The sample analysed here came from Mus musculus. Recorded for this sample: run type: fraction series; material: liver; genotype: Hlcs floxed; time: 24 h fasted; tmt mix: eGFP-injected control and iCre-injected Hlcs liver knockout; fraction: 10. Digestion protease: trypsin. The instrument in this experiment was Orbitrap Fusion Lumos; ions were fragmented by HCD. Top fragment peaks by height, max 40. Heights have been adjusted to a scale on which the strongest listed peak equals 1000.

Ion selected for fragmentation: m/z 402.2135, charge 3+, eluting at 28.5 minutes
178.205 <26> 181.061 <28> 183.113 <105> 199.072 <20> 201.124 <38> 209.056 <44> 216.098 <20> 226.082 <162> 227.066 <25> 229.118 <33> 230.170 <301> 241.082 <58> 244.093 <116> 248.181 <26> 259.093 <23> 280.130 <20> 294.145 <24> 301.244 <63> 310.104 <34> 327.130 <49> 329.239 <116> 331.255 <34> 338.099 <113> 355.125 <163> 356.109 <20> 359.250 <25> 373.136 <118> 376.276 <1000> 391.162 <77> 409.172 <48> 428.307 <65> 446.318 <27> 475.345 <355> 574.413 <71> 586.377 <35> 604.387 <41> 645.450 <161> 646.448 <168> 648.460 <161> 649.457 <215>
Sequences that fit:
1. ENEVEEVK(+229.16) (confidence 0.99)
Mods: a TMT 6/10/11-plex tag on K8 | Monoisotopic mass: 1203.6186 Da | Precursor mass error: +0.1 ppm | Share of listed intensity explained: 60% | Bond coverage: 5 of 7 | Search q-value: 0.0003 | Source protein: SERPINE1 mRNA-binding protein 1 (Serbp1, Q9CY58) | Location: 273-280 | Taxon: Mus musculus
Fragment annotation: 201.124 -> internal EV-CO, 216.098 -> a2+, 226.082 -> b2-H2O+, 227.066 -> b2-NH3+, 229.118 -> internal EV, 230.170 -> cleaved tag, 241.082 -> internal EE-H2O, 244.093 -> b2+, 259.093 -> internal EE, 355.125 -> b3-H2O+, 356.109 -> b3-NH3+, 359.250 -> y1-NH3+, 373.136 -> b3+, 376.276 -> y1+, 475.345 -> y2+, 586.377 -> y3-H2O+, 604.387 -> y3+